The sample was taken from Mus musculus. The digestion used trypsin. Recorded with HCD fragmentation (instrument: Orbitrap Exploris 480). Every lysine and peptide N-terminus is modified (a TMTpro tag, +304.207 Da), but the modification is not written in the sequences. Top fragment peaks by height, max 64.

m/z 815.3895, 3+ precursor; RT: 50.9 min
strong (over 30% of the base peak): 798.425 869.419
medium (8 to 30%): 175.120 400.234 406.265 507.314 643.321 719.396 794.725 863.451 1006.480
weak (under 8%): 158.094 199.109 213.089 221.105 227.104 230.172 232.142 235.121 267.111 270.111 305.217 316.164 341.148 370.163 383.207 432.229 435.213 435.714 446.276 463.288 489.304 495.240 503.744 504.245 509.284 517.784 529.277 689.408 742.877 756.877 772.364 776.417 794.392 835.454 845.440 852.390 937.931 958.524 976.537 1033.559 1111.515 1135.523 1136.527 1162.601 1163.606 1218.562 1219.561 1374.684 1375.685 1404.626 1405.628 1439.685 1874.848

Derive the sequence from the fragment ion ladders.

Precursor m/z 815.3895 at 3+ works out to 2443.147 Da neutral mass.

In the y series, reading runs from the C-terminus and begins at water plus a proton (19.018):
y1 175.120: +156.102 = R
y2 232.142: +57.022 = G
y4 400.234: +168.092 = maybe A + P; order not shown
y5 529.277: +129.043 = E
y6 643.321: +114.044 = N
y7 772.364: +129.043 = E
y8 869.419: +97.055 = P
y9 1006.480: +137.061 = H
y10 1135.523: +129.043 = E
Step from the last y ion to MH+: 1308.63 = a gap, not read here

Take a proton (1.007) as the start and read the b series from the N-terminus:
b1 406.265: +405.258 = T with the terminal +304.21
b2 507.314: +101.049 = T
b4 719.396: +212.082 = maybe D + P; order not shown
b5 776.417: +57.021 = G
b6 863.451: +87.034 = S
b7 976.537: +113.086 = L/I
b8 1033.559: +57.022 = G
b9 1162.601: +129.042 = E

The complement of y 1135.523 lies 147.04 from b 1162.601: M(+15.99)

Partial sequence: TT{212.082}GSLGEM(ox)EHPENE{168.092}GR. I and L are not distinguished.

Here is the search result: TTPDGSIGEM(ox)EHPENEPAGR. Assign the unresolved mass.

212.082 Da is PD, whose residues add up to 212.080.
168.092 Da is PA, whose residues add up to 168.090.
The whole peptide comes to 2443.125 Da, against 2443.147 measured.

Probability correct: 0.99
Fragment matches:
y1-NH3 158.094
y1 175.120
TP internal 199.109
PD internal 213.089
PE internal 227.104
y2 232.142
HP internal 235.121
EH internal 267.111
PDG internal 270.111
tag ion 305.217
PEN internal 341.148
y4-NH3 383.207
y4 400.234
b1 406.265
y8++ 435.213
b2-H2O 489.304
y9++ 503.744
b2 507.314
y5 529.277
y6 643.321
b4 719.396
y7 772.364
b5 776.417
a6 835.454
b6-H2O 845.440
y8-NH3 852.390
b6 863.451
y8 869.419
b7-H2O 958.524
b7 976.537
y9 1006.480
b8 1033.559
y10 1135.523
b9 1162.601
b9 isotope 1163.606
y11-CH4SO 1218.562
b11-CH4SO 1374.684
b11-CH4SO isotope 1375.685
y13-CH4SO 1404.626